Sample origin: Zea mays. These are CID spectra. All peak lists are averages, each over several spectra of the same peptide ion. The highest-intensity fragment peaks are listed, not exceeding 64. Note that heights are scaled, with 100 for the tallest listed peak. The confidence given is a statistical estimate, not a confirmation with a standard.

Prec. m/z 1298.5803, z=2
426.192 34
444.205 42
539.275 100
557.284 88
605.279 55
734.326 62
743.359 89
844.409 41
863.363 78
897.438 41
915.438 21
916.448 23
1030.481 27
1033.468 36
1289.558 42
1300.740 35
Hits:
1) DNLTLWTADSTTEDGIEEGNEASK (90%)
Mods: none | Formula: C107H166N28O47 | Share of listed intensity explained: 96% | Stretches of unproven order: D1-T4, S10-D14, G15-I16, G19-K24
Fragment assignments: b5-H2O 539.28; b6 743.36; b5 557.28; y8 863.36; y7 734.33; y6 605.28; precursor-H2O++ 1289.56; b4 444.21; b8-H2O 897.44; b7 844.41; y10 1033.47; b4-H2O 426.19; b9 1030.48; b8 M+1 916.45; b8 915.44